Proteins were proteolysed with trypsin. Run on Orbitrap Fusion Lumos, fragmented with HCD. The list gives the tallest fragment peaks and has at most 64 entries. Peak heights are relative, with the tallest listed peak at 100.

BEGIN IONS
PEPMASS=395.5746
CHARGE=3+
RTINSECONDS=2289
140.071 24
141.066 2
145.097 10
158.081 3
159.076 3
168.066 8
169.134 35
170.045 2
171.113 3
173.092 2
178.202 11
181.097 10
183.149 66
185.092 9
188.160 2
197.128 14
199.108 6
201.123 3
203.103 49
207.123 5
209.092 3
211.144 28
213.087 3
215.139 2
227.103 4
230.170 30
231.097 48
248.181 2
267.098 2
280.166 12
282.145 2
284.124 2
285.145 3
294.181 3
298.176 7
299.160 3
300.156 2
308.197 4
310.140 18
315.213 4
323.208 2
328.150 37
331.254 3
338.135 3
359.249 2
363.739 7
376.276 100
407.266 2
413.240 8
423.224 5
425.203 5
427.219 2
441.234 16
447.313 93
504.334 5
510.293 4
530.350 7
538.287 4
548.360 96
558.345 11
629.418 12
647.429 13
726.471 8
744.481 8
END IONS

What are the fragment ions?
376.28,y1 +K(tmt)
447.31,y2 +A
548.36,y3 +T
647.43,y4 +V
744.48,y5 +P
231.10,b2 +TE
328.15,b3 +P
441.23,b4 +I
538.29,b5 +P
359.25,y1-NH3
530.35,y3-H2O
629.42,y4-H2O
315.21,y4-H2O^2
726.47,y5-H2O
363.74,y5-H2O^2
213.09,b2-H2O
310.14,b3-H2O
423.22,b4-H2O
203.10,a2
300.16,a3
413.24,a4
510.29,a5
145.10,int TA-CO
169.13,int PV-CO
173.09,int TA
183.15,int PI-CO
197.13,int PV
199.11,int EP-CO
201.12,int VT
209.09,int EP-H2O
211.14,int PI
227.10,int EP
280.17,int PVT-H2O
298.18,int PVT
308.20,int PIP
407.27,int PIPV
230.17,cleaved tag

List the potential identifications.
#1 TEPIPVTAK(tmt) (prob. 99%)

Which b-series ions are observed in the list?
b2, b3, b4 and b5.

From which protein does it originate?
Mitochondrial peptide methionine sulfoxide reductase (Msra, Q9D6Y7), residues 39 to 47.

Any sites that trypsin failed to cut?
The peptide contains none.

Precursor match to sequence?
Expected m/z 395.5745; deviation +0.4 ppm.